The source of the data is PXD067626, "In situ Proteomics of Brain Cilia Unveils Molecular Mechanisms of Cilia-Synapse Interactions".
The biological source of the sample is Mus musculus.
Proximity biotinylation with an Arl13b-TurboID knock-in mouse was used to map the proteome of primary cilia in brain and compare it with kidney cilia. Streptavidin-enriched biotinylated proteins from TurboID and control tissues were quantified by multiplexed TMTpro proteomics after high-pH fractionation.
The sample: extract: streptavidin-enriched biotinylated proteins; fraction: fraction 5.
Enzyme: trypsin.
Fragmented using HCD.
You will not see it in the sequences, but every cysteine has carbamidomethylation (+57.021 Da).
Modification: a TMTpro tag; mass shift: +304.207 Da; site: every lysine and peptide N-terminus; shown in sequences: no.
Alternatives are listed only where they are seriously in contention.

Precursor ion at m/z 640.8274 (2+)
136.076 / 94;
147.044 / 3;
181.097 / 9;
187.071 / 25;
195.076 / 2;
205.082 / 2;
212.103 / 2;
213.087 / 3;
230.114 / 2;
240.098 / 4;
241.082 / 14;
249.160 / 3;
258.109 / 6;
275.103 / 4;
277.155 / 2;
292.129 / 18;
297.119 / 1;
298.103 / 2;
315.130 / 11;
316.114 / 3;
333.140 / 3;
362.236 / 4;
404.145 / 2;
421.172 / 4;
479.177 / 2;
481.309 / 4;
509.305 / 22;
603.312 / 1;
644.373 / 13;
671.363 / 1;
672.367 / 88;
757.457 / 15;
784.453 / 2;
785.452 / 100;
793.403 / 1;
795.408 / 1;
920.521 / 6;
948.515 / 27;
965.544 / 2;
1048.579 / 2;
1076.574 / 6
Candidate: GFYIYQEG - confident
Mods: only the fixed ones | Chemical formula: C55[13C]7H86N10[15N]2O17 | Error: -0.5 ppm | Explained intensity: 90% | Cleavages seen: 6 of 7 | From protein: Trifunctional enzyme subunit alpha, mitochondrial (Hadha, Q8BMS1) | Position in protein: 635-642 | Taxon: Mus musculus | Measured neutral mass: 1279.640 Da | Residues whose order the peaks leave open: E7-G8
Identified fragments:
136.076 / 94 <Imm-Y>;
147.044 / 3 <none>;
181.097 / 9 <none>;
187.071 / 25 <y(2)-H2O+>;
195.076 / 2 <none>;
205.082 / 2 <y(2)+>;
212.103 / 2 <none>;
213.087 / 3 <none>;
230.114 / 2 <int(QE-CO)>;
240.098 / 4 <int(QE-H2O)>;
241.082 / 14 <none>;
249.160 / 3 <int(YI-CO)>;
258.109 / 6 <int(QE)>;
275.103 / 4 <none>;
277.155 / 2 <int(YI)>;
292.129 / 18 <int(YQ)>;
297.119 / 1 <none>;
298.103 / 2 <none>;
315.130 / 11 <y(3)-H2O+>;
316.114 / 3 <y(3)-NH3+>;
333.140 / 3 <y(3)+>;
362.236 / 4 <b(1)+>;
404.145 / 2 <none>;
421.172 / 4 <int(YQE)>;
479.177 / 2 <y(4)-NH3+>;
481.309 / 4 <a(2)+>;
509.305 / 22 <b(2)+>;
603.312 / 1 <none>;
644.373 / 13 <a(3)+>;
671.363 / 1 <none>;
672.367 / 88 <b(3)+>;
757.457 / 15 <a(4)+>;
784.453 / 2 <none>;
785.452 / 100 <b(4)+>;
793.403 / 1 <none>;
795.408 / 1 <none>;
920.521 / 6 <a(5)+>;
948.515 / 27 <b(5)+>;
965.544 / 2 <none>;
1048.579 / 2 <a(6)+>;
1076.574 / 6 <b(6)+>